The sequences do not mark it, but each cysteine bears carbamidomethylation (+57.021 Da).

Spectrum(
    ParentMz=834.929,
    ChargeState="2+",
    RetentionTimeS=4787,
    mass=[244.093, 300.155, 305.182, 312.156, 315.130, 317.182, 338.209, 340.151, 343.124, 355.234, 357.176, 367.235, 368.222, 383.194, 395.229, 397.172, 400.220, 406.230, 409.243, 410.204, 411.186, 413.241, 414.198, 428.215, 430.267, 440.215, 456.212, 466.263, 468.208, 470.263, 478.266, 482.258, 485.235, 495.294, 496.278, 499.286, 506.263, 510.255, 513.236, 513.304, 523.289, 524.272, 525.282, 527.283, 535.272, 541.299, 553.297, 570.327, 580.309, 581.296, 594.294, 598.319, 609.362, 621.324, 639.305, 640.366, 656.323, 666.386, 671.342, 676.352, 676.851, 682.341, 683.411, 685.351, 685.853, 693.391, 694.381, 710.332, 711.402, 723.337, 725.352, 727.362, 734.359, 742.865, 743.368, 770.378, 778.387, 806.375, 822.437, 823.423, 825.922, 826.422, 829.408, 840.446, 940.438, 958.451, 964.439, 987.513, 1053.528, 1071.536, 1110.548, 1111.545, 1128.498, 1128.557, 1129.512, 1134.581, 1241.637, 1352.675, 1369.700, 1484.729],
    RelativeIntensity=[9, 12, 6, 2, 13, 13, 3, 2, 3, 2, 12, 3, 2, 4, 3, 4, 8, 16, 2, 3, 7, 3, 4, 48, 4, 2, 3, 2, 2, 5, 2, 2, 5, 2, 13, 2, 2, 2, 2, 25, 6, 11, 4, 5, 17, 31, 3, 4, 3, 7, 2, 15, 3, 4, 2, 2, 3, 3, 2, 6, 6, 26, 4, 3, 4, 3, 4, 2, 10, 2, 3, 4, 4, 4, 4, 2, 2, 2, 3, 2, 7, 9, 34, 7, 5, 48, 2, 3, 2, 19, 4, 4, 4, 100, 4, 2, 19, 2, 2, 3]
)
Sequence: LADQLGLEFFETSAK
Confidence: 0.99
Alternative assignments: n/a
Mods: none
Theoretical neutral mass: 1667.8407 Da
Explained intensity: 81%
Cleavages seen: 12 of 14
Precursor neutral mass: 1667.843 Da
Peak annotations:
* 244.093 = int. DQ
* 300.155 = b3
* 305.182 = y3
* 315.130 = int. ADQ
* 357.176 = int. DQL
* 400.220 = a4
* 406.230 = y4
* 410.204 = b4-H2O
* 411.186 = b4-NH3
* 413.241 = int. LGLE
* 414.198 = int. DQLG
* 428.215 = b4
* 513.304 = a5
* 523.289 = b5-H2O
* 524.272 = b5-NH3
* 535.272 = y5
* 541.299 = b5
* 570.327 = a6
* 580.309 = b6-H2O
* 581.296 = b6-NH3
* 598.319 = b6
* 621.324 = y11++
* 676.352 = y12-H2O++
* 676.851 = y12-H2O++ isotope
* 682.341 = y6
* 683.411 = a7
* 685.351 = y12++
* 685.853 = y12++ isotope
* 693.391 = b7-H2O
* 694.381 = b7-NH3
* 711.402 = b7
* 734.359 = y13-NH3++
* 742.865 = y13++
* 743.368 = y13++ isotope
* 778.387 = y14++
* 822.437 = b8-H2O
* 823.423 = b8-NH3
* 825.922 = prec-H2O++
* 826.422 = prec-H2O++ isotope
* 829.408 = y7
* 840.446 = b8
* 940.438 = y8-H2O
* 958.451 = y8
* 987.513 = b9
* 1053.528 = y9-H2O
* 1071.536 = y9
* 1110.548 = y10-H2O
* 1111.545 = y10-H2O isotope
* 1128.557 = y10
* 1134.581 = b10
* 1241.637 = y11
* 1352.675 = y12-NH3
* 1369.700 = y12
* 1484.729 = y13

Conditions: The origin of the sample is Adineta vaga. Experimental condition: material: whole animal soluble protein extract. Digestion of the proteins employed trypsin. Instrument | timsTOF Pro.